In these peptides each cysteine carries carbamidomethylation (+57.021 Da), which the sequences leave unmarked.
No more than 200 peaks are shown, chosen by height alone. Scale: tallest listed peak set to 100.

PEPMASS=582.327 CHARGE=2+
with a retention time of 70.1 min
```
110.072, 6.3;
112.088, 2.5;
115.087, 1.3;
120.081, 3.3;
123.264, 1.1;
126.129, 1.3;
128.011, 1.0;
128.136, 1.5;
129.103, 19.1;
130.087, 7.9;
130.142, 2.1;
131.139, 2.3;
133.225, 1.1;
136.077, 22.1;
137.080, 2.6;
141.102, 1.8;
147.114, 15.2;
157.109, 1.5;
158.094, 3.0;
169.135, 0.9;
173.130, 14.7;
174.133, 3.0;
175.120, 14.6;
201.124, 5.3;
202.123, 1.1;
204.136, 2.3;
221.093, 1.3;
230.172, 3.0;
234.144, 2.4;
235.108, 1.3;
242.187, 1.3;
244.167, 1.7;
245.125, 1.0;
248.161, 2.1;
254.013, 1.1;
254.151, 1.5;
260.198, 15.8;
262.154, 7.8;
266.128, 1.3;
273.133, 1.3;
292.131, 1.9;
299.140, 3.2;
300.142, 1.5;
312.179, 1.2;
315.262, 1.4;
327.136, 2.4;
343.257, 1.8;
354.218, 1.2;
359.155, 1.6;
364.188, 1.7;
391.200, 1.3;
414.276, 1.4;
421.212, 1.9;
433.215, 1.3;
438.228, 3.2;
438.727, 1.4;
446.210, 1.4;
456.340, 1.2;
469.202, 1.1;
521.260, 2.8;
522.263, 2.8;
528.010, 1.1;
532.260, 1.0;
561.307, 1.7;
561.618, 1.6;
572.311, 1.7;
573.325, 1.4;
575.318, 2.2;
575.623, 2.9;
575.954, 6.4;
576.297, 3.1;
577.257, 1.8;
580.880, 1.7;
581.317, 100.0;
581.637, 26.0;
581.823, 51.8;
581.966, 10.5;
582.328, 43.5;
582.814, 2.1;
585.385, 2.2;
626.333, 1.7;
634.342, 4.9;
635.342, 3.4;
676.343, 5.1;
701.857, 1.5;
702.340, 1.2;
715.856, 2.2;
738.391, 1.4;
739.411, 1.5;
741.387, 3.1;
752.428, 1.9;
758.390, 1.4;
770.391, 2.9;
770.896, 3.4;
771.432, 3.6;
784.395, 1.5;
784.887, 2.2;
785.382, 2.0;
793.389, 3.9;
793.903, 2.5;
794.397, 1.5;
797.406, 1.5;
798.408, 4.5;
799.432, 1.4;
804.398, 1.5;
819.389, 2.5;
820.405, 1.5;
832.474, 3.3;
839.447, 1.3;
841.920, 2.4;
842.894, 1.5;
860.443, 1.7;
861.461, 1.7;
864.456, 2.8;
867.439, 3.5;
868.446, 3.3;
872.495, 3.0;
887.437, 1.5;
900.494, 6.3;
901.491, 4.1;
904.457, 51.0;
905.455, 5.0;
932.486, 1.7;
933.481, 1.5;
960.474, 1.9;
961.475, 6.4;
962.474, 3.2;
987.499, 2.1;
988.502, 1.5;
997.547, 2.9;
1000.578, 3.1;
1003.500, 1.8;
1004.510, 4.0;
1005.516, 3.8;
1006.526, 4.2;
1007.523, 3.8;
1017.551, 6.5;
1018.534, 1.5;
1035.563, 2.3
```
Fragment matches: 147.114 is y1; 260.198 is y2; 1000.578 is y9; 221.093 is b2; 292.131 is b3; 676.343 is b6; 904.457 is b8; 1017.551 is b9; 129.103 is y1-H2O; 130.087 is y1-NH3; 242.187 is y2-H2O; 887.437 is b8-NH3; 573.325 is precursor-H2O++; 582.328 is precursor++; 112.088 is imm(R-NH3); 136.077 is imm(Y); 137.080 is imm(Y) isotope; 905.455 is b8 isotope
Candidate: YGAIRDIDLK
Confidence in the match: 0.99
Other candidates: none
Modified residues: none
Calculated monoisotopic mass: 1162.6346 Da
Share of listed intensity explained: 30%
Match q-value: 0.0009
Residues whose order the peaks leave open: I4-D6, I7-D8
Probably mixed in: SIYYITGESK [z=2] - 201.124 is b2; 234.144 is y2; 364.188 is b3; 521.260 is y5; 634.342 is y6; 741.387 is b6; 797.406 is y7; 798.408 is b7; 960.474 is y8

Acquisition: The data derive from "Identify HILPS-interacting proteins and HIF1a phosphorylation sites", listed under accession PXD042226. Derived from Homo sapiens. Sample conditions: material: RNA pull-down eluate; treatment: bait: biotinylated sense HILPS RNA. The proteins were cleaved with trypsin. Recorded with HCD fragmentation (instrument: Q Exactive).